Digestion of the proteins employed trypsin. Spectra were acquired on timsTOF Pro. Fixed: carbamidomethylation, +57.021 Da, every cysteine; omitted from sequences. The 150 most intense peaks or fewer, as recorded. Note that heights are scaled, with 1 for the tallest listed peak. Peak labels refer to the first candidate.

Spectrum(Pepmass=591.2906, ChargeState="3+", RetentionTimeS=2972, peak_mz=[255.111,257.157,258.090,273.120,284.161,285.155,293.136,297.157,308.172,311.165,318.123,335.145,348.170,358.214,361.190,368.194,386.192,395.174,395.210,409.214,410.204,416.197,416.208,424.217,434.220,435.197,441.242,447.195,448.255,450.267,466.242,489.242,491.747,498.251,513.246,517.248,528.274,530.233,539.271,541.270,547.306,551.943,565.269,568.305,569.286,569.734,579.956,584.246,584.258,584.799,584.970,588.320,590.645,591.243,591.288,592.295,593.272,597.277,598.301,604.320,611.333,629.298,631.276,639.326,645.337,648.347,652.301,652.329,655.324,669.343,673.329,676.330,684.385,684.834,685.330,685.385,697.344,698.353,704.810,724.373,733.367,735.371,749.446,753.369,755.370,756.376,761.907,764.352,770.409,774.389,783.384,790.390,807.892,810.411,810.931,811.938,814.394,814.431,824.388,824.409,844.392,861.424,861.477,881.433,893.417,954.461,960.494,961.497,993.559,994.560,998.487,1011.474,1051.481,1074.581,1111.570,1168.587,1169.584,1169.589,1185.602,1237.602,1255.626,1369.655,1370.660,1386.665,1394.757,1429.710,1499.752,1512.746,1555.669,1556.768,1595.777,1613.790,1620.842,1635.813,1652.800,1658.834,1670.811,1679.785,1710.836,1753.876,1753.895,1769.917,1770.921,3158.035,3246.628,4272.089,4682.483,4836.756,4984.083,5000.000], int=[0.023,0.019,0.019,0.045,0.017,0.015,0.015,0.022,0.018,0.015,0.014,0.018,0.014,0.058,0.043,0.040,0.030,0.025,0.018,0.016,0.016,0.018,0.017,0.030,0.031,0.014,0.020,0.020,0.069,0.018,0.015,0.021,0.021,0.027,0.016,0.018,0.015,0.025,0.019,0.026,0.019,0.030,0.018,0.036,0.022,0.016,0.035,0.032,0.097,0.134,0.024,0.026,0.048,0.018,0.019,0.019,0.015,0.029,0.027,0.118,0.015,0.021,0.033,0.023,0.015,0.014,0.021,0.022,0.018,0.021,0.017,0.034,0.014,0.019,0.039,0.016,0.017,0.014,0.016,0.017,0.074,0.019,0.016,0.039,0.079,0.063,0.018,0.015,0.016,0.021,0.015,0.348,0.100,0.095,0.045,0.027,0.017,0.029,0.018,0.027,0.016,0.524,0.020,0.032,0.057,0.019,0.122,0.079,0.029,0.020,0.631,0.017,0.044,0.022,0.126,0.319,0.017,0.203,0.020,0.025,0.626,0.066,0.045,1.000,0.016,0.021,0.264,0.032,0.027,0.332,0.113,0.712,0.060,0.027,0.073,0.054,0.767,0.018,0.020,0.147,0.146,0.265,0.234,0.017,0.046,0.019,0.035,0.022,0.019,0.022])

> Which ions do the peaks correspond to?
1386.67 y(13), 1670.81 y(17), 1613.79 y(16), 998.49 y(9), 861.42 y(8), 790.39 y(7), 1556.77 y(15), 1499.75 y(14), 604.32 y(5), 1595.78 y(16)-H2O, 733.37 y(6), 1652.80 y(17)-H2O, 1369.66 y(13)-NH3, 1370.66 y(13)-NH3 iso1, 273.12 b(4), 368.19 b(5)-H2O, 685.33 y(13)-NH3^2, 568.31 b(7)-H2O, 434.22 y(3), 255.11 b(4)-H2O, 774.39 b(9), 491.75 b(11)^2, 591.29 prec^3, 547.31 y(4), 684.83 y(13)-H2O^2, 565.27 y(10)^2, 335.15 y(2), 416.21 y(3)-H2O, 844.39 y(8)-NH3, 285.16 int. GGGL, 318.12 y(2)-NH3

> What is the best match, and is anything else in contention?
TGGGLISGMHAGEGLVCR
Reliability: high

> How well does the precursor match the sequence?
Theoretical m/z = 591.2908, thus error = -0.3 ppm.